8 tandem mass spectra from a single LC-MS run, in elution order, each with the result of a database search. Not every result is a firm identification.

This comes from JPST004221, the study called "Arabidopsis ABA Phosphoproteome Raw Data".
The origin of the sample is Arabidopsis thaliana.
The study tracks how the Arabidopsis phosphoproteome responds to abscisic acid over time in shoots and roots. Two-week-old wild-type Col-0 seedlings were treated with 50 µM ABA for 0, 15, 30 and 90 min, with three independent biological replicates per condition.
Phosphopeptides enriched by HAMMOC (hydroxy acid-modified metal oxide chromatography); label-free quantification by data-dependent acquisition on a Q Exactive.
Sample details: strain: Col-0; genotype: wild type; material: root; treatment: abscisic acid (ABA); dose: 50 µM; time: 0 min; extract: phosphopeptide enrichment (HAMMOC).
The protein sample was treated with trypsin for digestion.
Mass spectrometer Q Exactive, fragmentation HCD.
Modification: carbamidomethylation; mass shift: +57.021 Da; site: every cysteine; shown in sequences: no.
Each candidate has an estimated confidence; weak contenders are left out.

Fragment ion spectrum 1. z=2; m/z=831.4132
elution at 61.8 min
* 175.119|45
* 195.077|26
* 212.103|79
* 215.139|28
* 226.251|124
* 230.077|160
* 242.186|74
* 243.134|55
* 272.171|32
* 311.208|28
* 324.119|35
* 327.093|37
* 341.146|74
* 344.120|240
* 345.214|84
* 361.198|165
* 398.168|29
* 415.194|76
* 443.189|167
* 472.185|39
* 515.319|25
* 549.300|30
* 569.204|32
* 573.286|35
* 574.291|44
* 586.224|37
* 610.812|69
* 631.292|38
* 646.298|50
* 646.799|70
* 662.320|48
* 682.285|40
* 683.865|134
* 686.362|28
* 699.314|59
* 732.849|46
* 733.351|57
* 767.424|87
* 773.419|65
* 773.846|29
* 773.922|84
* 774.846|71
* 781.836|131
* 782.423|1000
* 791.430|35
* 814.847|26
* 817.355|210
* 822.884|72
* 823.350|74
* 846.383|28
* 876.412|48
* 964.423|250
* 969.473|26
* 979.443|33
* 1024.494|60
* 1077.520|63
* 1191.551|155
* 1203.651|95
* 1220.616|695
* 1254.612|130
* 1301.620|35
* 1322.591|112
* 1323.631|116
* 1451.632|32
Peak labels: 230.077 b(2), 327.093 b(3)-NH3, 344.120 b(3), 345.214 y(3), 415.194 a(4), 443.189 b(4), 515.319 y(5), 773.419 y(8)
Suggested sequence: DNNVPVSYSGNGIPTK
Certainty: 90%
Probably co-isolated: NPEMNLFGENNNNR/2 at m/z 831.87, with 175.119 y(1), 212.103 b(2), 341.146 b(3), 472.185 b(4), 631.292 y(5), 699.314 b(6), 817.355 y(7), 846.383 b(7), 964.423 y(8), 1191.551 y(10), 1322.591 y(11), 1451.632 y(12)

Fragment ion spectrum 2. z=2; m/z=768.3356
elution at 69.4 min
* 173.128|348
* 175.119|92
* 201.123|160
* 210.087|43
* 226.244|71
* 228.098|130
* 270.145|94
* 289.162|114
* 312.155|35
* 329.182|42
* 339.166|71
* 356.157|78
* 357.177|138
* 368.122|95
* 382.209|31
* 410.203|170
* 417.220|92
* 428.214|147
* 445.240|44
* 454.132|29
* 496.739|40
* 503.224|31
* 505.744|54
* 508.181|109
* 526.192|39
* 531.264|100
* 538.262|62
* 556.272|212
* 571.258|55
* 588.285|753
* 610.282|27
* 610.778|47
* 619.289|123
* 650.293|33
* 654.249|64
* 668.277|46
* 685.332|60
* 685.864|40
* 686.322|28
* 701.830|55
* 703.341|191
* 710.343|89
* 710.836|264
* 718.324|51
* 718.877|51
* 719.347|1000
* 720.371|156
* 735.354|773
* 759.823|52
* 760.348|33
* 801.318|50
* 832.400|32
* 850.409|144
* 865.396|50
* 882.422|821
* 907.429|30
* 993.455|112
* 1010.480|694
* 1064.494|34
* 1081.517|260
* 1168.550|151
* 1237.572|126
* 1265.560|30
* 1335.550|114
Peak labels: 173.128 a(2), 175.119 y(1), 201.123 b(2), 270.145 b(3)-H3PO4, 289.162 y(2), 357.177 b(4)-H3PO4, 368.122 b(3), 417.220 y(3), 428.214 b(5)-H3PO4, 454.132 int(S(ph)SAQ), 505.744 y(8)^2+, 508.181 b(5)-H2O, 526.192 b(5), 531.264 y(4), 556.272 b(6)-H3PO4, 571.258 y(5)-NH3, 588.285 y(5), 619.289 y(11)-H3PO4^2+, 654.249 b(6), 668.277 y(11)^2+, 703.341 b(7)-H3PO4, 718.324 y(6)-NH3, 719.347 p-H3PO4^2+, 735.354 y(6), 759.823 p-NH3^2+, 801.318 b(7), 850.409 b(8)-H3PO4, 865.396 y(7)-NH3, 882.422 y(7), 907.429 b(9)-H3PO4, 993.455 y(8)-NH3, 1010.480 y(8), 1064.494 y(9)-NH3, 1081.517 y(9), 1168.550 y(10), 1237.572 y(11)-H3PO4, 1335.550 y(11)
Suggested sequence: SIS(ph)SAQFFGNQNR
Certainty: 99%

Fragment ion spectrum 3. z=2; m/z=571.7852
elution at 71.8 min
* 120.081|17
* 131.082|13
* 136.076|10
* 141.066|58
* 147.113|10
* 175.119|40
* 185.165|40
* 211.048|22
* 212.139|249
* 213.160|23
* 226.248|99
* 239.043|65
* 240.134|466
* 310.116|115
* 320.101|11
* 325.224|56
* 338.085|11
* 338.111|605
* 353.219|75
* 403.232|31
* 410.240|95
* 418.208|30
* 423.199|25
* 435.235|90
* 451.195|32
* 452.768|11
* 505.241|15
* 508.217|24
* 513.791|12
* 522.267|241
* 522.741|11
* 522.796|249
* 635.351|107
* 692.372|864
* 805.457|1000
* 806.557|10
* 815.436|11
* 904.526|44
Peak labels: 136.076 imm Y, 141.066 b(2)-H3PO4, 175.119 y(1), 185.165 int(VI-CO), 211.048 a(2), 213.160 int(VI), 239.043 b(2), 240.134 b(3)-H3PO4, 310.116 a(3), 320.101 b(3)-H2O, 338.111 b(3), 353.219 b(4)-H3PO4, 403.232 y(7)^2+, 410.240 b(5)-H3PO4, 418.208 y(3)-NH3, 423.199 a(4), 435.235 y(3), 451.195 b(4), 452.768 y(8)^2+, 505.241 y(4)-NH3, 508.217 b(5), 522.267 y(4), 522.796 p-H3PO4^2+, 635.351 y(5), 692.372 y(6), 805.457 y(7), 904.526 y(8)
Suggested sequence: S(ph)AVIGLSPYR
Certainty: 99%

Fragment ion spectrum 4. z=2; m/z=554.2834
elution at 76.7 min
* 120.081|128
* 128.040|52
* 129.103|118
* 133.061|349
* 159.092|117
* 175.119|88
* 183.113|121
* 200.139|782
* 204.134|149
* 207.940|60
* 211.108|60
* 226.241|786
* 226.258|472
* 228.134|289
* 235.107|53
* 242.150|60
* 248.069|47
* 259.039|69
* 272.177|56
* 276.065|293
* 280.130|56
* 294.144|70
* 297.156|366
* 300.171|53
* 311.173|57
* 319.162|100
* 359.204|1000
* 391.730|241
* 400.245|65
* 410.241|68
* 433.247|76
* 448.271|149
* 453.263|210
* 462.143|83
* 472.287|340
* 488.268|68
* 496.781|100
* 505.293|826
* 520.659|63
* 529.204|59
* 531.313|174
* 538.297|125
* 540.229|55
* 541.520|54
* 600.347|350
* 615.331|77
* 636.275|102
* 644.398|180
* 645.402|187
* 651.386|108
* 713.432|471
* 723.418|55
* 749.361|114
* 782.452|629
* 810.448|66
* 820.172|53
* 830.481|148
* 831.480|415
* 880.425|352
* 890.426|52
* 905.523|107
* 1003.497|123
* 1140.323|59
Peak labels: 175.119 y(1), 200.139 a(2), 211.108 b(2)-NH3, 228.134 b(2), 242.150 int(LQ), 297.156 b(3)-H3PO4, 359.204 y(3), 391.730 y(7)-H3PO4^2+, 410.241 b(4)-H3PO4, 448.271 y(8)-H3PO4^2+, 472.287 y(4), 505.293 p-H3PO4^2+, 538.297 b(5)-H3PO4, 600.347 y(5), 636.275 b(5), 651.386 b(6)-H3PO4, 713.432 y(6), 749.361 b(6), 782.452 y(7)-H3PO4, 880.425 y(7)
Suggested sequence: NLS(ph)LQIPSR
Certainty: 99%

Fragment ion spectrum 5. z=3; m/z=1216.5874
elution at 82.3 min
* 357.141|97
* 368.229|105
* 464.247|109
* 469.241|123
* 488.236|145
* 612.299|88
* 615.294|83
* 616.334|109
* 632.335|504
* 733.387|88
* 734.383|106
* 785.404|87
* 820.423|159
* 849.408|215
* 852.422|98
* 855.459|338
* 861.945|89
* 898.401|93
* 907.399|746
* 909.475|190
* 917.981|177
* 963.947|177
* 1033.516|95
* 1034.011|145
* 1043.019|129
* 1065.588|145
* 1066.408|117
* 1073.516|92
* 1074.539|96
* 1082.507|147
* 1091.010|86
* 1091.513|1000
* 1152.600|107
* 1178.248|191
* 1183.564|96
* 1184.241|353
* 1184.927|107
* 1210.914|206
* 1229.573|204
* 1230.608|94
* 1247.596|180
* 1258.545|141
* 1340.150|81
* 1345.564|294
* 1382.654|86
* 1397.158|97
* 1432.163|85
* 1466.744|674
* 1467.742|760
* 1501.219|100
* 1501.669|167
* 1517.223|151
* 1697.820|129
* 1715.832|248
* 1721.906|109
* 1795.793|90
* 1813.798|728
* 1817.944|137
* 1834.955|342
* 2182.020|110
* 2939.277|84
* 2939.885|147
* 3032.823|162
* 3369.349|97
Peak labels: 357.141 b(4)-H2O, 368.229 int(KPAA), 464.247 y(4), 469.241 int(PSGAGV), 488.236 b(5), 612.299 int(PIGNTE), 616.334 b(6), 632.335 y(6), 733.387 y(7), 820.423 y(8), 852.422 b(18)-H2O^2+, 855.459 b(9), 898.401 y(19)-H2O^2+, 907.399 y(19)^2+, 909.475 b(19)-NH3^2+, 917.981 b(19)^2+, 963.947 y(20)^2+, 1065.588 b(11), 1073.516 y(11)-H2O, 1082.507 y(23)-H2O^2+, 1091.513 y(11), 1210.914 p-NH3^3+, 1247.596 y(13)-H3PO4, 1258.545 y(12), 1345.564 y(13), 1397.158 y(29)^2+, 1466.744 b(15), 1467.742 y(32)-H3PO4^2+, 1501.669 y(15), 1715.832 y(19)-H3PO4, 1795.793 y(19)-H2O, 1813.798 y(19), 1817.944 b(19)-NH3, 1834.955 b(19), 2182.020 y(23)
Suggested sequence: SESALKPAAPIGNTEPGTLPSGAGVSS(ph)PSSSTPASTTR
Certainty: 50%
Alternatives: SESALKPAAPIGNTEPGTLPSGAGVSSPSS(ph)STPASTTR, 20%; SESALKPAAPIGNTEPGTLPSGAGVSSPS(ph)SSTPASTTR, 15%

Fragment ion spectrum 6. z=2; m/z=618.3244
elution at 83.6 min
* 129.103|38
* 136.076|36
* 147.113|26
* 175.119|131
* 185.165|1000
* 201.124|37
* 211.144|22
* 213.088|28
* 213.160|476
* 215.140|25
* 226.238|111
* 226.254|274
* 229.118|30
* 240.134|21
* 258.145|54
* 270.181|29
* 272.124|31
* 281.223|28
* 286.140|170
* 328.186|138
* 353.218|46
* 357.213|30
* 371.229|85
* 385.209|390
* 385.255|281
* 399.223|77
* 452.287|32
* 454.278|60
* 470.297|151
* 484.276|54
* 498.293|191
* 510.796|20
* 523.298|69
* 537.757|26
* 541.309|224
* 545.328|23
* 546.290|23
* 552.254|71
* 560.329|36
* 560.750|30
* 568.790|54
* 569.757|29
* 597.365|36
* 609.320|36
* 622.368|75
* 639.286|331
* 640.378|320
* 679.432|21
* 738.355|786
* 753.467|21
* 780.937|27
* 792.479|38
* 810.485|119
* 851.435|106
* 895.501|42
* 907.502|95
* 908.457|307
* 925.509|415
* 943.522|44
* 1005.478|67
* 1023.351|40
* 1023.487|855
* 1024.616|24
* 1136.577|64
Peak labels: 175.119 y(1), 185.165 a(2), 201.124 int(LD-CO), 211.144 int(PL), 213.160 b(2), 229.118 int(LD), 270.181 int(GIV), 286.140 int(LDG), 328.186 b(3), 357.213 a(4), 385.209 b(4), 385.255 y(3), 399.223 int(LDGI), 454.278 y(4)-H3PO4, 470.297 a(5), 498.293 b(5), 541.309 y(5)-H3PO4, 552.254 y(4), 568.790 y(10)^2+, 597.365 b(6), 609.320 p-H2O^2+, 639.286 y(5), 640.378 y(6)-H3PO4, 738.355 y(6), 753.467 y(7)-H3PO4, 810.485 y(8)-H3PO4, 851.435 y(7), 908.457 y(8), 925.509 y(9)-H3PO4, 1005.478 y(9)-H2O, 1023.487 y(9), 1136.577 y(10)
Suggested sequence: VLDGIVSS(ph)PLR
Certainty: 99%

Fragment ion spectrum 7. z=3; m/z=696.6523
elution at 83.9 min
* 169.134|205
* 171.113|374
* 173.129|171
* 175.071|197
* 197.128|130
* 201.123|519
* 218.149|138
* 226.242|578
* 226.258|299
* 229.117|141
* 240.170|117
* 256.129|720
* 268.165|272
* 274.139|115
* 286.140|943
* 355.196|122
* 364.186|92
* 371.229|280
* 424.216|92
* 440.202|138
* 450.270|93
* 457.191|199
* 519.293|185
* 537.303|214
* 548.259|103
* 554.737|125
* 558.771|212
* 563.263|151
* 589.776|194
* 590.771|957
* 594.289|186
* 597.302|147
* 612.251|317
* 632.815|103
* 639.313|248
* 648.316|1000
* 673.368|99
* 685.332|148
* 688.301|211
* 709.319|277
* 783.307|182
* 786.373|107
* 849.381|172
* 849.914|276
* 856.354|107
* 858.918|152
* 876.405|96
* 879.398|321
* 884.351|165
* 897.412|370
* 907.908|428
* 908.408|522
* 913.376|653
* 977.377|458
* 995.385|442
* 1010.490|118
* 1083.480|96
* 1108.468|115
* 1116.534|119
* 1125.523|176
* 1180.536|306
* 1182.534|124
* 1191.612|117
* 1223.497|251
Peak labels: 175.071 b(2), 201.123 y(2)-NH3, 218.149 y(2), 256.129 b(3)-H2O, 268.165 int(PVA), 274.139 b(3), 355.196 int(SLPG), 457.191 y(9)^2+, 558.771 y(12)-CH4SO^2+, 590.771 y(12)^2+, 594.289 y(6), 709.319 y(7), 849.381 y(9)-CH4SO, 856.354 y(8), 858.918 y(18)-H3PO4^2+, 907.908 y(18)^2+, 908.408 b(9), 913.376 y(9), 1083.480 y(11), 1116.534 y(12)-CH4SO, 1180.536 y(12)
Suggested sequence: SSVPVAS(ph)SLPGIGM(ox)DSM(ox)AAAK
Certainty: 50%
Alternatives: SSVPVASS(ph)LPGIGM(ox)DSM(ox)AAAK, 35%

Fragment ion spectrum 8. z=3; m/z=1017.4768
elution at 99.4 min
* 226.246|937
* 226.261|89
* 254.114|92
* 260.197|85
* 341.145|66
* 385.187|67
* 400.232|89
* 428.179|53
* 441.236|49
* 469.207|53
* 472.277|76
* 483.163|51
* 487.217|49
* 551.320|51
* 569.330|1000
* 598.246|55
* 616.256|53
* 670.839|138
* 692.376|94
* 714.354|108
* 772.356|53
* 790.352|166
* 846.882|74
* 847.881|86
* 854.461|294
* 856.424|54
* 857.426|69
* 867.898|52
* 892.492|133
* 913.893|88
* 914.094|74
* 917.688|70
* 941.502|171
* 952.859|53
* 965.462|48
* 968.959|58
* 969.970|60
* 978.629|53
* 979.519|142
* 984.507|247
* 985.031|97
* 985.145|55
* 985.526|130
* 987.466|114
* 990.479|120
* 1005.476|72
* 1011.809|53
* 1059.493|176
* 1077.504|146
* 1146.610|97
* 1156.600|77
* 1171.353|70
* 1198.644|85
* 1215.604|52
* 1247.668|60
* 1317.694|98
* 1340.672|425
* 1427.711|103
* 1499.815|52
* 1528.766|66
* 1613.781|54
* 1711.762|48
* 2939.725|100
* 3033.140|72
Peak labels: 260.197 y(2), 385.187 b(4)-H3PO4, 472.277 y(4), 483.163 b(4), 487.217 int(PSSQS), 551.320 y(5)-H2O, 569.330 y(5), 670.839 y(13)^2+, 692.376 b(7)-H3PO4, 714.354 y(14)^2+, 772.356 b(7)-H2O, 790.352 b(7), 854.461 y(8), 892.492 b(9)-H3PO4, 941.502 y(9), 979.519 b(10)-H3PO4, 987.466 y(20)^2+, 990.479 b(9), 1011.809 p-NH3^3+, 1059.493 b(10)-H2O, 1077.504 b(10), 1156.600 y(11), 1340.672 y(13), 1427.711 y(14), 1528.766 y(15)
Suggested sequence: FPAS(ph)PPISLSPSSSSTSPSSQSPSTPPDLK
Certainty: 90%